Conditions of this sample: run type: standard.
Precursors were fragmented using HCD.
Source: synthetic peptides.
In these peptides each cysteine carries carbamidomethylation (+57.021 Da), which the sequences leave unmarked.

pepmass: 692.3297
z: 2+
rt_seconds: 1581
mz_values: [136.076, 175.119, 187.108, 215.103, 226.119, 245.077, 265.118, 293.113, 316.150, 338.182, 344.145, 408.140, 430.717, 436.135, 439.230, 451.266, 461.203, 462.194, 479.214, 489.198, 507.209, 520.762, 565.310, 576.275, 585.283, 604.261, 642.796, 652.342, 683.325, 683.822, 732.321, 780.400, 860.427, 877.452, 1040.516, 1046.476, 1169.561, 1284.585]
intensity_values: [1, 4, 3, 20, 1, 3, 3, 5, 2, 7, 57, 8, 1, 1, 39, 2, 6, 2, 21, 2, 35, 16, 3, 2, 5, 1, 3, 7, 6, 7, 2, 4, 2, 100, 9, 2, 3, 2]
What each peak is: imm(Y) 136.076; y1 175.119; a2 187.108; b2 215.103; int. PQ 226.119; int. DE 245.077; int. EY-28 265.118; int. EY 293.113; a3 316.150; y2 338.182; b3 344.145; int. DEY 408.140; y7-17^2+ 430.717; y7^2+ 439.230; y3 451.266; a4 479.214; b4-18 489.198; b4 507.209; y8^2+ 520.762; y4 565.310; y9-18^2+ 576.275; y9^2+ 585.283; b5 604.261; y10^2+ 642.796; y5 652.342; precursor-18^2+ 683.325; precursor-17^2+ 683.822; b6 732.321; y6 780.400; y7-17 860.427; y7 877.452; y8 1040.516; b9 1046.476; y9 1169.561; y10 1284.585
Candidates, best first: {"VDEYPQSNIYR": "high"}
Chemical formula: C61H90N16O21
Precursor mass error: -1.3 ppm
Matched intensity: 98%
Backbone bonds with an ion: 10 of 10
Measured neutral mass: 1382.645 Da